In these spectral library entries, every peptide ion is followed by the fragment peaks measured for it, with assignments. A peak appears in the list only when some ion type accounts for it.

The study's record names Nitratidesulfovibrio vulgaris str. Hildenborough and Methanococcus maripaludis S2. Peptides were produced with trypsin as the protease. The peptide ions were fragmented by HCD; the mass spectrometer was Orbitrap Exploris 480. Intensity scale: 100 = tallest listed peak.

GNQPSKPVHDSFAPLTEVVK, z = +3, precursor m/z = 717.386
101.07 (42.7) immonium Q
102.06 (13.0) immonium E
110.07 (18.7) immonium H
120.08 (6.3) immonium F
129.10 (29.4) y1-H2O
130.09 (7.6) y1-NH3
147.11 (16.6) y1
155.05 (8.0) b2-NH3
172.07 (26.1) b2
183.15 (9.0) int(PL-CO)
211.15 (9.2) int(PL)
216.13 (5.5) int(SK)
246.18 (13.8) y2
283.11 (18.4) b3-NH3
300.13 (20.2) b3
313.19 (11.4) int(PSK)
332.13 (7.1) int(DSF-H2O)
345.25 (5.5) y3
350.14 (8.7) int(DSF)
393.24 (12.5) y7++
441.24 (9.4) int(PLTE)
473.25 (7.1) b9++
509.31 (5.8) int(PSKPV)
530.76 (13.0) b10++
540.31 (9.4) int(PLTEV)
565.28 (7.6) b11-H2O++
565.77 (5.4) b11-NH3++
574.28 (15.8) b11++
575.35 (5.6) y5
638.81 (7.0) b12-H2O++
646.37 (6.7) int(PSKPVH)
647.81 (7.7) b12++
671.86 (16.1) y12++
683.33 (22.2) b13++
709.36 (5.3) b7
711.38 (8.9) precursor-H2O+++
761.40 (11.6) y14-NH3++
769.92 (24.1) y14++
785.48 (61.2) y7
808.44 (8.6) b8
829.93 (5.0) b16-H2O++
830.42 (7.7) b16-NH3++
833.97 (5.9) y15++
856.52 (22.7) y8
877.48 (7.7) y16++
894.44 (6.2) b17-H2O++
903.45 (10.1) b17++
917.00 (8.9) y17-H2O++
926.01 (100.0) y17++
981.52 (17.9) y18-NH3++
1003.59 (12.2) y9
1090.62 (18.8) y10
1205.65 (21.6) y11
1342.72 (5.0) y12
1365.67 (6.0) b13
1538.84 (5.7) y14
Reliability: very strong, 99%

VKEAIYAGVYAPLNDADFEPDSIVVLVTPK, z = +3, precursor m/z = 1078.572
120.08 (9.2) immonium F
129.10 (9.5) y1-H2O
136.08 (10.7) immonium Y
147.11 (3.9) y1
185.09 (2.1) int(PD-CO)
211.14 (4.4) b2-NH3
213.09 (3.8) int(PD)
228.17 (2.6) b2
235.11 (4.2) int(YA)
244.17 (11.7) y2
263.10 (2.5) int(DF)
277.12 (3.8) int(FE)
300.12 (4.1) int(PDS)
301.12 (2.3) int(NDA)
320.16 (2.9) int(GVY)
325.19 (7.2) int(PLN)
345.21 (20.3) y3
391.20 (4.3) int(YAGV)
413.20 (4.5) int(PDSI)
416.14 (7.0) int(NDAD)
428.25 (2.8) b4
440.22 (19.2) int(PLND)
442.27 (3.7) int(KEAI)
444.28 (5.4) y4
511.26 (8.4) int(PLNDA)
541.34 (9.6) b5
557.37 (13.3) y5
584.35 (20.4) y11++
611.34 (8.1) int(PDSIVV)
626.28 (26.9) int(PLNDAD)
656.43 (11.9) y6
704.39 (10.4) b6
755.51 (11.6) y7
775.44 (13.4) b7
802.92 (3.4) b15++
803.43 (4.4) b15++ iso1
832.46 (9.1) b8
838.44 (2.9) b16++
868.60 (3.4) y8
895.96 (6.2) b17++
896.45 (8.0) b17++ iso1
931.53 (21.3) b9
955.62 (7.3) y9
1026.54 (3.6) y19-NH3++
1035.05 (11.5) y19++
1094.59 (16.0) b10
1137.63 (2.5) a11
1149.69 (2.3) y11-H2O
1165.63 (41.2) b11
1167.70 (100.0) y11
1296.74 (20.0) y12
1375.76 (5.6) b13
1443.80 (10.7) y13
1558.84 (9.8) y14
1629.88 (2.3) y15
1790.91 (2.1) b17
Reliability: very strong, 99%

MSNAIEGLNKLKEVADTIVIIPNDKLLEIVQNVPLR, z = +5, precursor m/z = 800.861
101.07 (2.7) immonium Q
104.05 (3.3) immonium M
175.12 (4.1) y1
185.17 (3.7) int(IV-CO)
213.16 (5.2) int(IV)
228.14 (3.5) int(LN)
327.13 (3.4) int(PND)
333.12 (3.4) b3
363.72 (4.4) y6++
368.23 (2.8) y3-NH3
385.26 (39.2) y3
404.16 (12.4) b4
413.25 (5.9) y7++
455.22 (10.2) int(PNDK)
484.32 (14.1) y4
489.25 (3.6) a5
517.24 (10.9) b5
568.31 (8.4) int(PNDKL)
583.34 (3.4) y15+++
598.37 (39.9) y5
605.65 (5.9) b17+++
646.29 (5.8) b6
676.37 (2.9) b19+++
681.39 (8.6) int(PNDKLL)
709.40 (5.8) y6-NH3
726.43 (46.9) y6
816.41 (3.5) b8
825.50 (21.4) y7
825.99 (2.8) y14++
857.45 (7.1) b16++
865.51 (4.3) y15-H2O++
865.99 (10.1) y15-NH3++
874.51 (100.0) y15++
898.97 (15.0) b17-H2O++
907.97 (31.9) b17++
931.05 (17.1) y16++
938.58 (8.6) y8
940.86 (2.8) b26+++
955.51 (14.1) b18-H2O++
964.51 (42.1) b18++
987.60 (14.5) y17++
1005.04 (7.5) b19-H2O++
1014.05 (42.6) b19++
1021.58 (5.8) b28+++
1037.14 (9.6) y18++
1061.59 (4.1) b20-H2O++
1062.08 (5.3) b20-NH3++
1067.62 (10.0) y9
1070.60 (20.1) b20++
1118.63 (3.4) b21-NH3++
1127.14 (10.9) b21++
1135.67 (3.4) y20-NH3++
1171.62 (6.0) b11
1180.71 (9.4) y10
1293.79 (6.7) y11
1411.75 (4.7) b13-NH3
1531.85 (2.6) b28++
Reliability: very strong, 99%

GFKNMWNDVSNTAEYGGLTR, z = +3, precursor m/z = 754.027
104.05 (7.4) immonium M
120.08 (13.9) immonium F
136.08 (15.9) immonium Y
145.10 (3.2) int(TA-CO)
159.09 (25.8) immonium W
173.09 (7.0) int(TA)
175.12 (7.7) y1
177.10 (15.5) a2
187.11 (6.7) int(VS)
202.08 (9.4) int(SN)
205.10 (4.9) b2
216.10 (9.1) int(NT)
230.08 (10.2) int(ND)
259.14 (3.5) y2-NH3
276.17 (8.3) y2
284.13 (3.2) int(DVS-H2O)
285.12 (8.1) int(SNT-H2O)
302.14 (4.0) int(DVS)
303.13 (7.6) int(SNT)
329.15 (6.2) int(NDV)
389.25 (3.4) y3
416.16 (10.1) int(WND)
432.17 (4.7) int(NMW)
446.27 (18.3) y4
475.24 (5.4) y9-H2O++
488.70 (4.5) b8-NH3++
497.22 (13.8) b8++
503.30 (73.6) y5
515.23 (3.4) int(WNDV)
532.26 (4.0) y10-H2O++
532.75 (10.0) y10-NH3++
560.26 (4.2) b5-H2O
561.25 (5.7) b5-NH3
575.78 (3.6) y11-H2O++
576.27 (4.2) y11-NH3++
578.28 (16.5) b5
590.27 (3.2) b10++
666.36 (94.0) y6
688.80 (4.4) b12-H2O++
689.30 (5.2) b12-NH3++
697.82 (4.7) b12++
747.33 (5.7) b6-NH3
764.36 (15.9) b6
777.39 (7.9) y7-H2O
789.34 (13.0) b14-NH3++
795.40 (100.0) y7
866.44 (81.4) y8
878.40 (6.1) b7
967.49 (32.5) y9
976.41 (5.4) b8-NH3
993.43 (28.1) b8
1063.53 (5.9) y10-H2O
1064.51 (10.2) y10-NH3
1075.47 (5.9) b9-NH3
1081.53 (23.5) y10
1092.50 (12.4) b9
1150.55 (12.7) y11-H2O
1151.54 (25.0) y11-NH3
1161.53 (3.7) b10-H2O
1168.56 (49.6) y11
1179.52 (6.6) b10
1267.62 (3.6) y12
1293.58 (4.5) b11
Reliability: very strong, 99%